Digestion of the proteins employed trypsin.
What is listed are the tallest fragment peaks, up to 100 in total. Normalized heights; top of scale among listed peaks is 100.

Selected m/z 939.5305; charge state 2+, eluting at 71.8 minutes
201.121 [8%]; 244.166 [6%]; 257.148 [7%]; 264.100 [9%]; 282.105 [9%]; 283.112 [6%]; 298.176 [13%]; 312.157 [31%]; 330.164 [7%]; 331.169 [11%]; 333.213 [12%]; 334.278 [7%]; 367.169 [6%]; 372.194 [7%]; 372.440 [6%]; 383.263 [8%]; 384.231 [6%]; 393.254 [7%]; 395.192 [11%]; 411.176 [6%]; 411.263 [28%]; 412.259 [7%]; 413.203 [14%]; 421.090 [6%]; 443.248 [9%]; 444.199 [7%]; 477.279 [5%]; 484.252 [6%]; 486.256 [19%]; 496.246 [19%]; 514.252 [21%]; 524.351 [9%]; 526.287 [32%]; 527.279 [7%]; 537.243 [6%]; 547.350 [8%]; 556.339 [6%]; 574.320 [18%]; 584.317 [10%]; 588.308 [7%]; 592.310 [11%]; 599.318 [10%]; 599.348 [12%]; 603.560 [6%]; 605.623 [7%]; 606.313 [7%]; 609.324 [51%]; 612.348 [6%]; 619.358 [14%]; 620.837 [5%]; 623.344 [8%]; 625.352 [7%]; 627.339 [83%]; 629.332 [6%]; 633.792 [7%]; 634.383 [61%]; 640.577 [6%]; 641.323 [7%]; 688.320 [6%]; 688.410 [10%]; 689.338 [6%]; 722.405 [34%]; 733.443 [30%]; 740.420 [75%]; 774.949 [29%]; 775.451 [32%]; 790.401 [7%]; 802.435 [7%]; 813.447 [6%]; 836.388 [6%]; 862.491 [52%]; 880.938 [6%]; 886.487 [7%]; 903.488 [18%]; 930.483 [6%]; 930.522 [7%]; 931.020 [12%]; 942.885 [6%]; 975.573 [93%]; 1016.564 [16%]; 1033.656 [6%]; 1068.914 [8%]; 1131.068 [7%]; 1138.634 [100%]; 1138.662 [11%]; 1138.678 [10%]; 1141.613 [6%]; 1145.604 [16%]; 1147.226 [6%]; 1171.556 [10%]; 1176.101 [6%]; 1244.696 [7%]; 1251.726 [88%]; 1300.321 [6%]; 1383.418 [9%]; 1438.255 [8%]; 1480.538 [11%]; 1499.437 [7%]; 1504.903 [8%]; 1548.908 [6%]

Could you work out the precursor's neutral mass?
1877.046 Da [(m/z − 1.00728) × 2].

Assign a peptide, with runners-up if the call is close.
LTDPSLLYLEVSTLVSK
Estimated confidence: almost certain

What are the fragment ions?
333.21 is y3, 547.35 is y5, 634.38 is y6, 733.44 is y7, 862.49 is y8, 975.57 is y9, 1138.63 is y10, 1251.73 is y11, 1548.91 is y14, 774.95 is y14(2+), 330.16 is b3, 514.25 is b5, 627.34 is b6, 740.42 is b7, 903.49 is b8, 1016.56 is b9, 1145.60 is b10, 1244.70 is b11, 312.16 is b3-18, 496.25 is b5-18, 609.32 is b6-18, 722.41 is b7-18, 486.26 is a5, 930.52 is precursor-18(2+), 931.02 is precursor-17(2+), 298.18 is internal PSL, 411.26 is internal PSLL, 413.20 is internal DPSL, 574.32 is internal PSLLY, 775.45 is y14(2+) isotope